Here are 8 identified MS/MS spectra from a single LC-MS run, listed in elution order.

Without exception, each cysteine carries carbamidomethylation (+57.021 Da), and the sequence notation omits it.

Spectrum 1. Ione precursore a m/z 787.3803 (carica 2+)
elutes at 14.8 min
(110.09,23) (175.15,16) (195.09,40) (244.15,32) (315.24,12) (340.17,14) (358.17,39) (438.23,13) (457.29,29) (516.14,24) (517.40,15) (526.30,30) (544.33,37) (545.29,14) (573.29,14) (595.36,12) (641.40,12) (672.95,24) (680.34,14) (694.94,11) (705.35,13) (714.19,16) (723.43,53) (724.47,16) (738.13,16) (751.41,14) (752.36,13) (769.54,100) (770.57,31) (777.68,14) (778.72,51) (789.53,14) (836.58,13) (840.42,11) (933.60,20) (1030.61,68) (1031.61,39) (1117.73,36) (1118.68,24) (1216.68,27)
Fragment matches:
175.15 → y1+ +R
595.36 → y5+
836.58 → y8+ +PGS
933.60 → y9+ +P
1030.61 → y10+ +P
1117.73 → y11+ +S
1216.68 → y12+ +V
195.09 → b2+ +HG
358.17 → b3+ +Y
457.29 → b4+ +V
544.33 → b5+ +S
641.40 → b6+ +P
340.17 → b3-H2O+
526.30 → b5-H2O+
778.72 → precursor-H2O++
545.29 → b5+ 13C
1031.61 → y10+ 13C
1118.68 → y11+ 13C
Best candidate: HGYVSPPPGSPHGER 99%
From protein: Proteophosphoglycan ppg4, related (TGME49_224540, S8F0G0)
Order taken from the database: H1-G2, P8-S10, P11-E14

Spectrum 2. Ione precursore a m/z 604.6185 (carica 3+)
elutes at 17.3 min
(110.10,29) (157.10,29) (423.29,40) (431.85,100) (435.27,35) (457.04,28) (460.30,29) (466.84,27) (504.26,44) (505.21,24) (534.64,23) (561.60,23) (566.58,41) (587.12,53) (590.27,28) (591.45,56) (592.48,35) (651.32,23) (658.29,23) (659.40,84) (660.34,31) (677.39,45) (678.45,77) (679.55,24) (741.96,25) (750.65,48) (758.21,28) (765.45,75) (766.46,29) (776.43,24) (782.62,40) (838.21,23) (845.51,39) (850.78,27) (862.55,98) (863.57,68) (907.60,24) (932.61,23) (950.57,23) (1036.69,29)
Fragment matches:
435.27 → y5+
591.45 → y7+ +GV
678.45 → y8+ +S
765.45 → y9+ +S
862.55 → y10+ +P
431.85 → y10++
1036.69 → y12+ +SS
838.21 → y18++
590.27 → b5+
677.39 → b6+ +S
776.43 → b7+ +V
950.57 → b9+ +SS
659.40 → b6-H2O+
845.51 → b8-H2O+ or y10-NH3+
110.10 → immonium H
660.34 → b6-H2O+ 13C
679.55 → y8+ 13C
766.46 → y9+ 13C
Best candidate: HTSTYSVSSPSSGVGSSGK 99%
From protein: Mitochondrial carrier superfamily protein (TGME49_242460, A0A125YHX8)
Order taken from the database: T2-Y5, G13-V14, G15-K19

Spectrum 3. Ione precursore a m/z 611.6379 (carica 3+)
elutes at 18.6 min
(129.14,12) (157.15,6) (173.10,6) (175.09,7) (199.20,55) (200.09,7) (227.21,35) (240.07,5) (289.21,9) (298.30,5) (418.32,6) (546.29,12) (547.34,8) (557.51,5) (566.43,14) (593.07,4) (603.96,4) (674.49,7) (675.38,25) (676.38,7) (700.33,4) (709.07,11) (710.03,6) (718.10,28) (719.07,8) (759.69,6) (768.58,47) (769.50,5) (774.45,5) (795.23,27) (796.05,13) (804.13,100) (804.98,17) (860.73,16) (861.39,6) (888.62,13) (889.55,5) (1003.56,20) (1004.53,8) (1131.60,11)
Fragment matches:
175.09 → y1+ +R
289.21 → y2+ +N
418.32 → y3+ +E
546.29 → y4+ +Q
675.38 → y5+ +E
774.45 → y6+ +V
888.62 → y7+ +N
1003.56 → y8+ +D
1131.60 → y9+ +K
566.43 → y9++
718.10 → y12++ +SSE
768.58 → y13++ +T
804.13 → y14++ +A
860.73 → y15++ +L
227.21 → b2+ +LL
298.30 → b3+ +A
157.15 → y1-H2O+
557.51 → y9-H2O++
199.20 → a2+
795.23 → y14-H2O++ or y14-NH3++
676.38 → y5+ 13C
889.55 → y7+ 13C
1004.53 → y8+ 13C
Best candidate: LLATSSEKDNVEQENR 99%
From protein: Uncharacterized protein (TGME49_313480, S8ERD7)
Order taken from the database: S5-E7

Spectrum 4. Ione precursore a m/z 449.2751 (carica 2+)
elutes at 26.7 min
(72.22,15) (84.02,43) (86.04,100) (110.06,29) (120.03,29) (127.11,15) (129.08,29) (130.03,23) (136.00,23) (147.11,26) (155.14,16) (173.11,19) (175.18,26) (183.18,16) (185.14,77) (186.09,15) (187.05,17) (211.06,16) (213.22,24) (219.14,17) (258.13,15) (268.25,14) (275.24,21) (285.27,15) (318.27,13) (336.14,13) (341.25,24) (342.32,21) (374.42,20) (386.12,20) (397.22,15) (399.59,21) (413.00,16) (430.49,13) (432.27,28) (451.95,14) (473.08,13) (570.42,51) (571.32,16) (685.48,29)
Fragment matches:
147.11 → y1+ +K
275.24 → y2+ +Q
374.42 → y3+ +V
570.42 → y5+ +PV
685.48 → y6+ +D
213.22 → b2+ +LV
185.14 → a2+
72.22 → immonium V
571.32 → y5+ 13C
Best candidate: LVDPVVQK 99%
From protein: Glycerophosphodiester phosphodiesterase family protein (TGME49_263270, S8F860)
Order taken from the database: L1-V2, P4-V5

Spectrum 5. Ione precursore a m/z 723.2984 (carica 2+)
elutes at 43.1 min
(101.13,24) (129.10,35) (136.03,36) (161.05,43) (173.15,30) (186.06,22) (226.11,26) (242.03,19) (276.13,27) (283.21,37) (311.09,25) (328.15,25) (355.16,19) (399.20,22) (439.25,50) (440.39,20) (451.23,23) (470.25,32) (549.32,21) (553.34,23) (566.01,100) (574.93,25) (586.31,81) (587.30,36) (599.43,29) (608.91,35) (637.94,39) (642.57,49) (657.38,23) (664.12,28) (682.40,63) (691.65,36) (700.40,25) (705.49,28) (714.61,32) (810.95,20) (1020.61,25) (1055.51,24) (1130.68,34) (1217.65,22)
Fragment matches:
161.05 → y2+ +AA
311.09 → b2+ +YF
439.25 → b3+ +Q
586.31 → b4+ +M[Oxidation]
1055.51 → b8+
283.21 → a2+
714.61 → precursor-H2O++
440.39 → b3+ 13C
587.30 → b4+ 13C
Best candidate: YFQM[Oxidation]PQEDETAA 99%
From protein: Large ribosomal subunit protein eL22 (TGRH88_031200, A0A7J6K8Z6)
Order taken from the database: Y1-F2, P5-D8, E9-T10

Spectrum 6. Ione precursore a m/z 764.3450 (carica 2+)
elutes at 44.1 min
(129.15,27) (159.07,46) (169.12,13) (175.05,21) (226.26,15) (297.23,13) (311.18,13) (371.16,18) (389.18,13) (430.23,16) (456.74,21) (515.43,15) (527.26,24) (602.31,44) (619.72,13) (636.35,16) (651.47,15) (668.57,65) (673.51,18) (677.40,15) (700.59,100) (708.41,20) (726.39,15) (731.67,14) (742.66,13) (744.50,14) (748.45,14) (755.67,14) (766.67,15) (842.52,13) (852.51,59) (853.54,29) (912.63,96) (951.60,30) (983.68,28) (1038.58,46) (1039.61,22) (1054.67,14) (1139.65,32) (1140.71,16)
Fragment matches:
708.41 → y6+
852.51 → y8+ +SG
951.60 → y9+ +V
1038.58 → y10+ +S
1139.65 → y11+ +T
389.18 → b3+ +DSW
748.45 → y7-NH3+
371.16 → b3-H2O+
175.05 → a2+ or y1+
755.67 → precursor-H2O++
159.07 → immonium W
853.54 → y8+ 13C
1039.61 → y10+ 13C
1140.71 → y11+ 13C
Best candidate: DSWTSVSGNYQGAR 90%
From protein: Endonuclease/exonuclease/phosphatase family protein (TGME49_249030, A0A125YSS0)
Order taken from the database: D1-W3, S7-G8, N9-R14

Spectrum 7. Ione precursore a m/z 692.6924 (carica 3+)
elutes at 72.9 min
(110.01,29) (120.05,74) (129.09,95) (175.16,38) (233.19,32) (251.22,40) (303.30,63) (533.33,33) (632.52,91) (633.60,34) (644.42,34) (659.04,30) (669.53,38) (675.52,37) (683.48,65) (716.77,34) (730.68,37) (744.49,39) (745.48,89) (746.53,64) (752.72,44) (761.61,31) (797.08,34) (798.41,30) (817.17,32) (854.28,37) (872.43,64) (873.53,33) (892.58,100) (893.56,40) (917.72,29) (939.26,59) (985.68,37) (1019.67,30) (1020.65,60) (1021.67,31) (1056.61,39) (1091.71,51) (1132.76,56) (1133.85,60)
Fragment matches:
175.16 → y1+ +R
303.30 → y2+ +K
533.33 → y4+ +DD
632.52 → y5+ +V
745.48 → y6+ +L
892.58 → y7+ +F
1020.65 → y8+ +Q
1091.71 → y9+ +A
752.72 → y13++
817.17 → y14++ +E
939.26 → y16++ +DE
644.42 → b6+
872.43 → b8+ +VE
985.68 → b9+ +L
1056.61 → b10+ +A
120.05 → immonium F
633.60 → y5+ 13C
873.53 → b8+ 13C
893.56 → y7+ 13C
1021.67 → y8+ 13C
Best candidate: AKDEEAVELAQFLVDDKR 99%
From protein: Bromodomain-containing protein (TGME49_263580, S8F505)
Order taken from the database: A1-K2, D3-E4, V7-E8

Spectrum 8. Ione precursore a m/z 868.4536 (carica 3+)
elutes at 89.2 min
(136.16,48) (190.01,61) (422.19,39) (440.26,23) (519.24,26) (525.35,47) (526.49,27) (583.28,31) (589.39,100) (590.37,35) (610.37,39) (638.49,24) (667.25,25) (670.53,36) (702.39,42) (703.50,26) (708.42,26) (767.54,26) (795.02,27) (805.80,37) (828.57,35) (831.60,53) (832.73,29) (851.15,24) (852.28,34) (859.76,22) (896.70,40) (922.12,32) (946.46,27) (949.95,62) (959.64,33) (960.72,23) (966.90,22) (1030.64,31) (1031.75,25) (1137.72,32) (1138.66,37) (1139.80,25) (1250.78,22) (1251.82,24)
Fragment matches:
589.39 → y5+
702.39 → y6+ +L
831.60 → y7+ +E
959.64 → y8+ +Q
1030.64 → y9+ +A
440.26 → b5+
670.53 → b15++
767.54 → y14-H2O++
1250.78 → b14-H2O+
136.16 → immonium Y
590.37 → y5+ 13C
832.73 → y7+ 13C
960.72 → y8+ 13C
1031.75 → y9+ 13C
Best candidate: AIGVVGGLVQGTSEAAYAQELPGLM[Oxidation]R 90%
From protein: HEAT repeat-containing protein (TGME49_231600, A0A125YHR2)
Order taken from the database: A1-V5, G6-A15, A16-Y17, P22-R26

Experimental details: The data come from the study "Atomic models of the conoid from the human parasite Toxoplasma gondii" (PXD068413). Sample origin: Toxoplasma gondii. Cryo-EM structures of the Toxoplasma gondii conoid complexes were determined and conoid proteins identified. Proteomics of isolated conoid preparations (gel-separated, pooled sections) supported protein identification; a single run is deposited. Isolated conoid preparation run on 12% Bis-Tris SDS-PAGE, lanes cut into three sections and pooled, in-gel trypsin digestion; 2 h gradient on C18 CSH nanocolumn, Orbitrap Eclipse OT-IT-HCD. Enzyme: trypsin. Instrument of acquisition: Orbitrap Eclipse. Fragment tolerance: 0.5 m/z.